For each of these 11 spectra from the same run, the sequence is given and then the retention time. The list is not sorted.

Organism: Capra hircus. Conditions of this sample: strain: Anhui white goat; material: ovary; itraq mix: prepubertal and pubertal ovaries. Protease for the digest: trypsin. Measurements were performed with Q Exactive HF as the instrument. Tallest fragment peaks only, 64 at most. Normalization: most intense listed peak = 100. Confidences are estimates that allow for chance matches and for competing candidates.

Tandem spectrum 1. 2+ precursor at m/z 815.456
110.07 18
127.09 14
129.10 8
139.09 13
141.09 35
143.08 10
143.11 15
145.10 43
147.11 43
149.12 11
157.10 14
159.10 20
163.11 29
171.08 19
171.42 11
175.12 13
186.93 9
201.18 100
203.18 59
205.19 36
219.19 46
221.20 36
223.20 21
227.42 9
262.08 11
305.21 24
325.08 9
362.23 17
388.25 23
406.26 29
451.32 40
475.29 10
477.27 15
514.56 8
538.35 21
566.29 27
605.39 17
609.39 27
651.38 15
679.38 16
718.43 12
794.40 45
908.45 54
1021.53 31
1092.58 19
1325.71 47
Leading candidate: (itraq8)-TC(cam)LDNLASK(itraq8) [high]
Marked peaks:
cleaved tag: 305.21
b1: 406.26
y1: 451.32
y2: 538.35
b2: 566.29
y3: 609.39
a3: 651.38
b3: 679.38
b4: 794.40
b5: 908.45
b6: 1021.53
b7: 1092.58
Recorded at 35.0 min

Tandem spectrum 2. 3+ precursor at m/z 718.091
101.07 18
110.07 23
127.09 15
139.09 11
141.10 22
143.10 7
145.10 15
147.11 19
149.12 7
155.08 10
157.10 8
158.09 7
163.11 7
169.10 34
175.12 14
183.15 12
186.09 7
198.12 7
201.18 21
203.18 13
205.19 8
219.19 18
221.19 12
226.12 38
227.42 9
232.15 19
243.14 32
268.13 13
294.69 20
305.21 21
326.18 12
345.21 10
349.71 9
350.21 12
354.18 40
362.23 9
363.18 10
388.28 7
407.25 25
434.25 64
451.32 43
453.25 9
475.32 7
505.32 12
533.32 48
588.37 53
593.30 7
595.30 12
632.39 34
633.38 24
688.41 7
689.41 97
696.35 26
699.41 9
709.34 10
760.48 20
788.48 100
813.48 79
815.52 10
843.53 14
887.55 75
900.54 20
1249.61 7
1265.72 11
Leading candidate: (itraq8)-EVVGVVPAGQVPQHK(itraq8) [high]
Marked peaks:
Imm-Q: 101.07
Imm-H: 110.07
int. VG: 157.10
int. GQ-CO: 158.09
int. PA: 169.10
int. GQ: 186.09
int. PQ-CO: 198.12
int. PQ: 226.12
y2(2+): 294.69
cleaved tag: 305.21
y3-NH3(2+): 350.21
int. PAGQ: 354.18
int. PQH: 363.18
y4(2+): 407.25
b1: 434.25
y1: 451.32
a2: 505.32
b2: 533.32
y2: 588.37
b3: 632.39
b4: 689.41
y3-NH3: 699.41
a5: 760.48
b5: 788.48
y4: 813.48
b6: 887.55
y9: 1265.72
Recorded at 34.6 min

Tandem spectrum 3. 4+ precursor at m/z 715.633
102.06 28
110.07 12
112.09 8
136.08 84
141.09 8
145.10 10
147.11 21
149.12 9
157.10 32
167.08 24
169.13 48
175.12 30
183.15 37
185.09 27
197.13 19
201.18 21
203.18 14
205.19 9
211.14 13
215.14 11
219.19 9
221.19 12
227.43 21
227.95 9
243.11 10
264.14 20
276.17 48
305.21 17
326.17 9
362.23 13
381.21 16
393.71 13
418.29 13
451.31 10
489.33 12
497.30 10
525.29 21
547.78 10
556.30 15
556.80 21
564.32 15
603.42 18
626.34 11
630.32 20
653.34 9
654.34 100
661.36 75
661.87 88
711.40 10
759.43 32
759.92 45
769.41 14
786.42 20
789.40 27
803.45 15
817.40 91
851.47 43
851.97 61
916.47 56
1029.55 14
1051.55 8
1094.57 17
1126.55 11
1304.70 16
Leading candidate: (itraq8)-GYEYVLEPSPVPLPLDRPQETR [high]
Marked peaks:
Imm-E: 102.06
Imm-R-NH3: 112.09
Imm-Y: 136.08
int. PS-CO: 157.10
int. PS-H2O: 167.08
int. PV-CO: 169.13
y1: 175.12
int. PL-CO: 183.15
int. PS: 185.09
int. PV: 197.13
int. PL: 211.14
y2: 276.17
int. PLD: 326.17
b1: 362.23
int. PSPV: 381.21
y6(2+): 393.71
a2: 497.30
b2: 525.29
y9-NH3(2+): 547.78
y9(2+): 556.30
a3: 626.34
y5: 630.32
b3: 654.34
y11(2+): 661.36
y11(2+) iso1: 661.87
y13(2+): 759.43
y6-NH3: 769.41
y6: 786.42
a4: 789.40
b4: 817.40
y15(2+): 851.47
y15(2+) iso1: 851.97
b5: 916.47
b6: 1029.55
y9-NH3: 1094.57
y11-NH3: 1304.70
Recorded at 51.8 min

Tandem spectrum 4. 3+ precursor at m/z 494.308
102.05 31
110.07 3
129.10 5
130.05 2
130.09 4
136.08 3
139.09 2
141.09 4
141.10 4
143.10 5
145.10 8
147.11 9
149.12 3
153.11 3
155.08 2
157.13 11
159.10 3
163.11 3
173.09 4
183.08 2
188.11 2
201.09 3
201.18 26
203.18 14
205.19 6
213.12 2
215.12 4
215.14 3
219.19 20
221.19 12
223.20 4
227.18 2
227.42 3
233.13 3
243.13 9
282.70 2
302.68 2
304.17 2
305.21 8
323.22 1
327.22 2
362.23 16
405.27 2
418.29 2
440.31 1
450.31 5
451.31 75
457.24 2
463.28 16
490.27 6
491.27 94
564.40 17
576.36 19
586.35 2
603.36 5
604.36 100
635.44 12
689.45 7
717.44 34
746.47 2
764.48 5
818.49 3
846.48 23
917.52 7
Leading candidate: (itraq8)-GELLEAIK(itraq8) [high]
Marked peaks:
Imm-E: 102.05
int. EA-CO: 173.09
int. EA-H2O: 183.08
int. EA: 201.09
int. EL-CO: 215.14
int. LL: 227.18
int. EL: 243.13
y2(2+): 282.70
cleaved tag: 305.21
b1: 362.23
y1: 451.31
a2: 463.28
b2: 491.27
y2: 564.40
a3: 576.36
b3-H2O: 586.35
b3: 604.36
y3: 635.44
a4: 689.45
b4: 717.44
y4-H2O: 746.47
y4: 764.48
a5: 818.49
b5: 846.48
b6: 917.52
Recorded at 46.7 min

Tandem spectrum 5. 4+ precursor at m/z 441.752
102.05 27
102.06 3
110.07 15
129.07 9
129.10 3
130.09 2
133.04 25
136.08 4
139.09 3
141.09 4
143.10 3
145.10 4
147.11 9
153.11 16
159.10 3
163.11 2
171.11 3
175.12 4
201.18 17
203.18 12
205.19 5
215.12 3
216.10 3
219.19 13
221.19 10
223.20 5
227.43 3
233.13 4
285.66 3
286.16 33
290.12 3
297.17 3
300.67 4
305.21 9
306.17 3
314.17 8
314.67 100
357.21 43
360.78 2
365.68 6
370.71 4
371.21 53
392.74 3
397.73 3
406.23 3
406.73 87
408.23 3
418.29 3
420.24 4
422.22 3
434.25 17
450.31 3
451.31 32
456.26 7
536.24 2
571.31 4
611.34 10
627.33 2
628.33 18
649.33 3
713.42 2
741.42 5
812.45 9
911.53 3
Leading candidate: (itraq8)-EHGIAVLEC(cam)K(itraq8) [high]
Marked peaks:
Imm-E: 102.05
Imm-H: 110.07
Imm-C(cam): 133.04
int. GI: 171.11
b2(2+): 286.16
cleaved tag: 305.21
y2(2+): 306.17
b3(2+): 314.67
b4(2+): 371.21
b5-H2O(2+): 397.73
b5(2+): 406.73
b1: 434.25
y1: 451.31
b6(2+): 456.26
b2: 571.31
y2: 611.34
b3: 628.33
a4: 713.42
b4: 741.42
b5: 812.45
b6: 911.53
Recorded at 34.3 min

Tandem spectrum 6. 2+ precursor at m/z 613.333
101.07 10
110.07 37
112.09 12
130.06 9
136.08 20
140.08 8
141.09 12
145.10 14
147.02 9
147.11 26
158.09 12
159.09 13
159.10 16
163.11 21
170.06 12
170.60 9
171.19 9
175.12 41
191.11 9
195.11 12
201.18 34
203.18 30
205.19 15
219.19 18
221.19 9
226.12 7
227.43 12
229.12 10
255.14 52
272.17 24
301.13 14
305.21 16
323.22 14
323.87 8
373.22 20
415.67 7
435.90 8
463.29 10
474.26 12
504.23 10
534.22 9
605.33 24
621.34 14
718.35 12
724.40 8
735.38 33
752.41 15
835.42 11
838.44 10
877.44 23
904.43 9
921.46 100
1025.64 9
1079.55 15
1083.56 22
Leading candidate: (itraq8)-WNFTTPR [high]
Marked peaks:
Imm-R-NH3: 112.09
y1-NH3: 158.09
Imm-W: 159.09
y1: 175.12
y2-NH3: 255.14
y2: 272.17
y3: 373.22
a1: 463.29
y4: 474.26
b2: 605.33
y5: 621.34
y6-NH3: 718.35
a3: 724.40
y6: 735.38
b3: 752.41
Recorded at 39.2 min

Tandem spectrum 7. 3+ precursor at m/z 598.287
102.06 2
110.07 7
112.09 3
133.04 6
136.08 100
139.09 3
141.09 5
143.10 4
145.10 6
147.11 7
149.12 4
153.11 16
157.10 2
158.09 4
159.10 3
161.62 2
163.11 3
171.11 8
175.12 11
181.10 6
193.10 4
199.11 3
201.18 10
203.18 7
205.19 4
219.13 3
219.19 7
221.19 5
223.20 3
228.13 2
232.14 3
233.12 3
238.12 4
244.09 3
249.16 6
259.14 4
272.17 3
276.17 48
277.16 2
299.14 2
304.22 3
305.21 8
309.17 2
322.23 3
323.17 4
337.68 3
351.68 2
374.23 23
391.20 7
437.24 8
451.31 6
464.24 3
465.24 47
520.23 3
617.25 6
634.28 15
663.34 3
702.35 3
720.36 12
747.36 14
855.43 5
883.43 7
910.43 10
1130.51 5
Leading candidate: (itraq8)-C(cam)PTGYYLNEDTR [high]
Marked peaks:
Imm-E: 102.06
Imm-R-NH3: 112.09
Imm-C(cam): 133.04
Imm-Y: 136.08
y1-NH3: 158.09
int. PT-CO: 171.11
y1: 175.12
int. PT-H2O: 181.10
int. PT: 199.11
int. LN: 228.13
int. NE: 244.09
y2-NH3: 259.14
y2: 276.17
y3: 391.20
b1: 465.24
y4: 520.23
y5-NH3: 617.25
y5: 634.28
b3: 663.34
b4-H2O: 702.35
b4: 720.36
y6: 747.36
a5: 855.43
b5: 883.43
y7: 910.43
y9: 1130.51
Recorded at 33.7 min

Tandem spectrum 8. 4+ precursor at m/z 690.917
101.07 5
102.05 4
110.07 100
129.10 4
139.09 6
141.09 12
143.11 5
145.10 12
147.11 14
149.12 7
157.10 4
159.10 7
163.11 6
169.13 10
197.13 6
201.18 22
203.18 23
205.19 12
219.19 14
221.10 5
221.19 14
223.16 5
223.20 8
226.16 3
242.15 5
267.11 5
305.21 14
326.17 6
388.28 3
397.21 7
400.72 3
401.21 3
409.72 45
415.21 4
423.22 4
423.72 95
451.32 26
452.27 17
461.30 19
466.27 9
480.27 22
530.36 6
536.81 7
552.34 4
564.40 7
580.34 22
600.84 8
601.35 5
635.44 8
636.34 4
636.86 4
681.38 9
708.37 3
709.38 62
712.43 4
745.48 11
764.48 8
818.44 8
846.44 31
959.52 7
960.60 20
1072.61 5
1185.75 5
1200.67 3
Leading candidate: (itraq8)-FQEHIIQAPK(itraq8)PVEAIK(itraq8) [high]
Marked peaks:
Imm-Q: 101.07
Imm-E: 102.05
Imm-H: 110.07
int. PV-CO: 169.13
int. PV: 197.13
int. IQ: 242.15
int. EH: 267.11
int. PVE: 326.17
int. PVEA: 397.21
b4-NH3(2+): 415.21
b4(2+): 423.72
y1: 451.32
b1: 452.27
b5(2+): 480.27
int. PK(itraq8): 530.36
b6(2+): 536.81
a2: 552.34
y2: 564.40
b2: 580.34
b7(2+): 600.84
y3: 635.44
a3: 681.38
b3: 709.38
y8(2+): 745.48
y4: 764.48
a4: 818.44
b4: 846.44
b5: 959.52
y6: 960.60
b6: 1072.61
b7: 1200.67
Recorded at 40.6 min

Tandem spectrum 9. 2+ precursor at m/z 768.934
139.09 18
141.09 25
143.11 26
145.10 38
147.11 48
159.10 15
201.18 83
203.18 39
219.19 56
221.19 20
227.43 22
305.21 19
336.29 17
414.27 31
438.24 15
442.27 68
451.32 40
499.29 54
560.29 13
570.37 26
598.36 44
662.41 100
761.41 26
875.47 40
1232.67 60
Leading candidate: (itraq8)-HGVYNPNK(itraq8) [high]
Marked peaks:
cleaved tag: 305.21
a1: 414.27
b5(2+): 438.24
b1: 442.27
y1: 451.32
b2: 499.29
a3: 570.37
b3: 598.36
y3: 662.41
b4: 761.41
b5: 875.47
Recorded at 20.8 min

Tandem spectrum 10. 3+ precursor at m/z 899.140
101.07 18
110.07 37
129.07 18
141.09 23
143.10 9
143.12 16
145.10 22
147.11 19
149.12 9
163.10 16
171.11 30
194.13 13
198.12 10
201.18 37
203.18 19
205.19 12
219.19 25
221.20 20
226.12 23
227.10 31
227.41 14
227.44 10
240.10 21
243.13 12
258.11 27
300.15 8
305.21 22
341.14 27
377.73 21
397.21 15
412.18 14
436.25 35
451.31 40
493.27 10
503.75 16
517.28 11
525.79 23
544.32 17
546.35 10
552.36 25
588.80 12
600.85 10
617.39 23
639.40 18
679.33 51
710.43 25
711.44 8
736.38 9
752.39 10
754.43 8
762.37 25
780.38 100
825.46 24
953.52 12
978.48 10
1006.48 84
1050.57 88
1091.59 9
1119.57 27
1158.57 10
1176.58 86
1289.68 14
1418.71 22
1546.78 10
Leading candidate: (itraq8)-MGGETPELGLEQVPQDASTK(itraq8) [high]
Marked peaks:
Imm-Q: 101.07
int. LG-CO: 143.12
int. LG: 171.11
int. PQ-CO: 198.12
int. PQ: 226.12
int. PE: 227.10
int. EQ-H2O: 240.10
int. EL: 243.13
int. EQ: 258.11
int. ELG: 300.15
cleaved tag: 305.21
int. PQD: 341.14
int. PELG: 397.21
int. PQDA: 412.18
b1: 436.25
y1: 451.31
b2: 493.27
y7-NH3(2+): 517.28
y7(2+): 525.79
y2: 552.36
y3: 639.40
b4: 679.33
y4: 710.43
a5: 752.39
b5-H2O: 762.37
b5: 780.38
y5: 825.46
y6: 953.52
b7: 1006.48
y7: 1050.57
b8: 1119.57
b9-H2O: 1158.57
b9: 1176.58
b10: 1289.68
b11: 1418.71
b12: 1546.78
Recorded at 42.8 min

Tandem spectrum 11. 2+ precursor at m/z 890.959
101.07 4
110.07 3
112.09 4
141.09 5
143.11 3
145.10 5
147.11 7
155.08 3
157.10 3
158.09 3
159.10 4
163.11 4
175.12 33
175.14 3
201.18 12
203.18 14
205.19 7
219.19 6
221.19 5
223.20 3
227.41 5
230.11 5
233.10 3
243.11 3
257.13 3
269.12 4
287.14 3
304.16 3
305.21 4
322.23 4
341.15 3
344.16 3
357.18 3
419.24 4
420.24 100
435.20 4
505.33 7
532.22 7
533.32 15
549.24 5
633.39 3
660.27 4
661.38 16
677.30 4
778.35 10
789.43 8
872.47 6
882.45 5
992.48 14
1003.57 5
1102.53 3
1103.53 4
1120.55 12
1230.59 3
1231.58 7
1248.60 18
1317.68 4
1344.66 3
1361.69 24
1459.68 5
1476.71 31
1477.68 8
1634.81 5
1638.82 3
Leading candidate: (itraq8)-DIQQTLTQNMER [high]
Marked peaks:
Imm-Q: 101.07
Imm-R-NH3: 112.09
y1-NH3: 158.09
y1: 175.12
int. QT: 230.11
int. QN: 243.11
int. QQ: 257.13
y2-NH3: 287.14
y2: 304.16
cleaved tag: 305.21
int. TQN: 344.16
b1: 420.24
y3: 435.20
a2: 505.33
y4-NH3: 532.22
b2: 533.32
y4: 549.24
a3: 633.39
y5-NH3: 660.27
b3: 661.38
y5: 677.30
y6: 778.35
b4: 789.43
b5-H2O: 872.47
prec-NH3(2+): 882.45
y8: 992.48
b6: 1003.57
y9-H2O: 1102.53
y9-NH3: 1103.53
y9: 1120.55
y10-H2O: 1230.59
y10-NH3: 1231.58
y10: 1248.60
y11-NH3: 1344.66
y11: 1361.69
Recorded at 39.1 min